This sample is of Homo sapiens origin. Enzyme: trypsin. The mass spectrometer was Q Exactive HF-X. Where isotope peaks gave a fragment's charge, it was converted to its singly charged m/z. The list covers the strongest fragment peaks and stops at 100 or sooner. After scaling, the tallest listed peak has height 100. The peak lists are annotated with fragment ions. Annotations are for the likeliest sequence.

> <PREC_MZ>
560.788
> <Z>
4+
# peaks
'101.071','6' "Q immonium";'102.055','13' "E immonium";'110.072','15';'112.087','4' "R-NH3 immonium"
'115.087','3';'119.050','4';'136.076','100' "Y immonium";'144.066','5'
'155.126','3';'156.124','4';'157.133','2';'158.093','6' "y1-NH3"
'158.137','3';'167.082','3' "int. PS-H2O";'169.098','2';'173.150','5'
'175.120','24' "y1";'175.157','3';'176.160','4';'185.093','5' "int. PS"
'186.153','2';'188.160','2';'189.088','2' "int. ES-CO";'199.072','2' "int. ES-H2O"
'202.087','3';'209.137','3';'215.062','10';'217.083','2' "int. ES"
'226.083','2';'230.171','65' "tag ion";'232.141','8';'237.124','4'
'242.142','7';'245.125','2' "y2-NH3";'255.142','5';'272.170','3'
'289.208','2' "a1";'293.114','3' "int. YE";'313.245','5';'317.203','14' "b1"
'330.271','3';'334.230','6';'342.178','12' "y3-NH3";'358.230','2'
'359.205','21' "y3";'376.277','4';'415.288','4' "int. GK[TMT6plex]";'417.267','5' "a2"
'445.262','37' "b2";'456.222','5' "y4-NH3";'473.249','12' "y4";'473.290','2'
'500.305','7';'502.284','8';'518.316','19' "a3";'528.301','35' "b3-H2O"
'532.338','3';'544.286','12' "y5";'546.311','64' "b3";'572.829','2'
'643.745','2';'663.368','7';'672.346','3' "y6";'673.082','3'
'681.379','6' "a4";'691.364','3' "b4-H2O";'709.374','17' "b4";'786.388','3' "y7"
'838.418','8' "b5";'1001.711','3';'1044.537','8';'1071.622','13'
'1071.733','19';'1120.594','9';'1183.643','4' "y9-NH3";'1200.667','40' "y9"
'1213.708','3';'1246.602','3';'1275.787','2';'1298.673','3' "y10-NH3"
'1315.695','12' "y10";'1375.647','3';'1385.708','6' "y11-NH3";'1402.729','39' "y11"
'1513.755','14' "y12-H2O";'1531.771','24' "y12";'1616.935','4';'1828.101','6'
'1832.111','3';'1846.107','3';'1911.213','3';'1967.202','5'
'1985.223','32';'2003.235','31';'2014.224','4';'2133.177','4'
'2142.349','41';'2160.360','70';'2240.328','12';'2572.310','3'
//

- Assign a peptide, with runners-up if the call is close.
  1. [TMT6plex]-SQTYESDGK[TMT6plex]NQANPSR (0.99)

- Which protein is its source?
  Disintegrin and metalloproteinase domain-containing protein 9 (ADAM9, Q13443), residues 733 to 748.

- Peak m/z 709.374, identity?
  The peak at m/z 709.374 is the ion b4, which here means the first 4 residues (SQTY), charge 1+.